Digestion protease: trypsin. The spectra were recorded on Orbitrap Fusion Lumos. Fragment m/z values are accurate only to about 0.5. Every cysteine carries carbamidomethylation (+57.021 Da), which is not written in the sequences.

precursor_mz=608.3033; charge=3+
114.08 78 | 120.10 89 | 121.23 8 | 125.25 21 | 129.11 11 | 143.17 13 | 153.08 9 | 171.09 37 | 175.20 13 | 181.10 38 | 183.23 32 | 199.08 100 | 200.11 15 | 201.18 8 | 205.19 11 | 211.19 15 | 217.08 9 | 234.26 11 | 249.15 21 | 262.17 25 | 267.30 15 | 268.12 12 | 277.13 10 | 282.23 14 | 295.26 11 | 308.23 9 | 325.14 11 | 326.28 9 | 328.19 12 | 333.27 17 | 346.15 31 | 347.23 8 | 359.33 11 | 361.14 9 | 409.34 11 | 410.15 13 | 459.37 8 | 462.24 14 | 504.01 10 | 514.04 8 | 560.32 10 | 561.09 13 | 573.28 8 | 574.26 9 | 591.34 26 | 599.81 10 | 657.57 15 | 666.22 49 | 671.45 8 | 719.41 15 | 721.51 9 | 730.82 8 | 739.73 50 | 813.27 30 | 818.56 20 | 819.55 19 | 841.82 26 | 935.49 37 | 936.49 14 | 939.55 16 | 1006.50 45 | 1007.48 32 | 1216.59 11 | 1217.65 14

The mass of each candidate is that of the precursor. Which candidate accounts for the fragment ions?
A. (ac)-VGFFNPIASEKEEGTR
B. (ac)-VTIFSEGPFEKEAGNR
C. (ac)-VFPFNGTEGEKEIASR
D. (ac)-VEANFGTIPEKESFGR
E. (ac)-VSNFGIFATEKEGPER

Answer: A
Ion matches (b and y): 16 for A, 5 for B, 6 for C, 2 for D and 4 for E.

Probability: 85%
Assignments:
y1	175.20
y3	333.27
y4	462.24
y5	591.34
y6	719.41
y8	935.49
y9	1006.50
y9²⁺	504.01
y10²⁺	560.32
y11	1216.59
y12²⁺	666.22
y13²⁺	739.73
y14²⁺	813.27
y15²⁺	841.82
b2	199.08
b3	346.15
y5-H2O	573.28
y5-NH3	574.26
y8-H2O²⁺	459.37
y11-H2O²⁺	599.81
b2-H2O	181.10
b3-H2O	328.19
a1	114.08
a2	171.09
immonium F	120.10
y8 13C	936.49
y9 13C	1007.48